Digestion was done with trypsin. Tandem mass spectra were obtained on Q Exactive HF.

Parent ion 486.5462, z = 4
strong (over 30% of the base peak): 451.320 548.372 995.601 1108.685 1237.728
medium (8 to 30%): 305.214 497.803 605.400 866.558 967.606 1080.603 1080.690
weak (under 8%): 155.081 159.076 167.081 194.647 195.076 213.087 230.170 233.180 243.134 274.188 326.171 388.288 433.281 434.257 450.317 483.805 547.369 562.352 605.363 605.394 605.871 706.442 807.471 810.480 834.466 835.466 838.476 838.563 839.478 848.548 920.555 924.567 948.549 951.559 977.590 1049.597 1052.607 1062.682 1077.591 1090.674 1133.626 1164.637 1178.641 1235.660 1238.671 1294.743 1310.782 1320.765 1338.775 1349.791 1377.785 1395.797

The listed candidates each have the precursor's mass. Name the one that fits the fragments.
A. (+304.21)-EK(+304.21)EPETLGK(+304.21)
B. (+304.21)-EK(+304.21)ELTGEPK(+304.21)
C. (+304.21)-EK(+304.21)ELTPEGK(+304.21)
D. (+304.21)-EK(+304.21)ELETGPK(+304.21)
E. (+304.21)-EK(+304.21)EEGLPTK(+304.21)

D: (+304.21)-EK(+304.21)ELETGPK(+304.21).

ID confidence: 99%
Peak annotations: 451.320 -> y1, 548.372 -> y2, 605.394 -> y3, 706.442 -> y4, 434.257 -> b1, 866.558 -> b2, 995.601 -> b3, 1108.685 -> b4, 1237.728 -> b5, 1338.775 -> b6, 1395.797 -> b7, 848.548 -> b2-18, 977.590 -> b3-18, 1090.674 -> b4-18, 1320.765 -> b6-18, 1377.785 -> b7-18, 838.563 -> a2, 967.606 -> a3, 1080.690 -> a4, 1310.782 -> a6, 155.081 -> GP internal, 159.076 -> TG internal, 243.134 -> EL internal, 562.352 -> K(+304.21)E internal, 305.214 -> whole tag